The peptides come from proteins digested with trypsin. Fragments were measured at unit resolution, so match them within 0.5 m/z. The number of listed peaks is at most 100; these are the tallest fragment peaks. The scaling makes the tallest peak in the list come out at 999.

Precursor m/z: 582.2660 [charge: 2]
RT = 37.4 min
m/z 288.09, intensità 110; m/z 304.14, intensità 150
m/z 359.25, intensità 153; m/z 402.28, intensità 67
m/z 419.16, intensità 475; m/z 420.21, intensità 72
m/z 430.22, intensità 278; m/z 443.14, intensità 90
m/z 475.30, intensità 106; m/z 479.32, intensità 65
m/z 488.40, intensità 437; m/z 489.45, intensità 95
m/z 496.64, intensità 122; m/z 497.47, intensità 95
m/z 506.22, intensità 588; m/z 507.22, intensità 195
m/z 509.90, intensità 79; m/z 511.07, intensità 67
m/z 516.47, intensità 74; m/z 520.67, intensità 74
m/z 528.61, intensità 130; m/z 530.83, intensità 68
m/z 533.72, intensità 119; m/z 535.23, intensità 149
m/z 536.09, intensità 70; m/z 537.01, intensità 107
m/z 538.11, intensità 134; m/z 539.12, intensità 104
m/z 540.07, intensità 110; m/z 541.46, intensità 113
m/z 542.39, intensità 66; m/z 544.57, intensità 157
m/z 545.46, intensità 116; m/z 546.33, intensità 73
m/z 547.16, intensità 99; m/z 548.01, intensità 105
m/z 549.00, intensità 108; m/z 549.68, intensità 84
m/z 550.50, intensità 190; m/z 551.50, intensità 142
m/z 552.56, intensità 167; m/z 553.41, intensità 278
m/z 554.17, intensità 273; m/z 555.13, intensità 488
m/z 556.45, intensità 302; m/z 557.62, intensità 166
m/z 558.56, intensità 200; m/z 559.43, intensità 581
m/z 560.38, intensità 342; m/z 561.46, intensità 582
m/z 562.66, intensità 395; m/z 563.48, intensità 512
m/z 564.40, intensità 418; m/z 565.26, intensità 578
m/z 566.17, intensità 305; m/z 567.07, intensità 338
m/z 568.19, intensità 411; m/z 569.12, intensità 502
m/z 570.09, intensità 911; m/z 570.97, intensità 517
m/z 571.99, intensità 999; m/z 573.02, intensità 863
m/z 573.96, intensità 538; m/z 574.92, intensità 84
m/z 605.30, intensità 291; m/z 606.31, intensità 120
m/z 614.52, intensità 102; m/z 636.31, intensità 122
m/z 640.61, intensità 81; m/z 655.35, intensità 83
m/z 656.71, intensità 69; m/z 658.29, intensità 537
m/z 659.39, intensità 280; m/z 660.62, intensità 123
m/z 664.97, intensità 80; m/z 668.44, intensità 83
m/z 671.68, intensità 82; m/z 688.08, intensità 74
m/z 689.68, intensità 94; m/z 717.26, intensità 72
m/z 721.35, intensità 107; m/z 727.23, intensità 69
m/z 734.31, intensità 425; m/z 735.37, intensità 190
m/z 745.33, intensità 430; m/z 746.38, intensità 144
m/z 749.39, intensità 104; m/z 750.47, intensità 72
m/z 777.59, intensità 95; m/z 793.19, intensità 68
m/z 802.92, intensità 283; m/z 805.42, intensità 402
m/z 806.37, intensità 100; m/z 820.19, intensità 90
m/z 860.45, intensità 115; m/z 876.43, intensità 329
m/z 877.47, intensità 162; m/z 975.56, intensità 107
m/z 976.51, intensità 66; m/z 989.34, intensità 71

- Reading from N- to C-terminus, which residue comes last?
  Arginine, R.

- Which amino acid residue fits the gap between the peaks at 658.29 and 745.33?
  The residue matching the gap of 87.04 is serine (S), residue mass 87.03.

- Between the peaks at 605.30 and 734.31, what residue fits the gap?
  Taking the difference yields 129.01, in agreement with glutamate (E), residue mass 129.04.

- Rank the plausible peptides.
  GMVAAEVSDER 0.90

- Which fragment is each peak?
  y4 at 506.22, b7 at 658.29, y3 at 419.16, y9(2+) at 488.40, b8 at 745.33, y6 at 734.31, y7 at 805.42, y8 at 876.43, y5 at 605.30, b7 iso1 at 659.39, b5 at 430.22, y4 iso1 at 507.22, y6 iso1 at 735.37, y8 iso1 at 877.47, b4 at 359.25, y2 at 304.14, b8 iso1 at 746.38, y5 iso1 at 606.31, b9 at 860.45, b3 at 288.09, y9 at 975.56, y7 iso1 at 806.37, y3 iso1 at 420.21, b10 at 989.34, y9 iso1 at 976.51, y9-18(2+) at 479.32

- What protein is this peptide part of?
  Galactose-6-phosphate isomerase subunit LacA 1 (lacA1, Q8E4R5, Streptococcus agalactiae), residues 77 to 87; the same sequence is also encoded elsewhere (other genes: 1).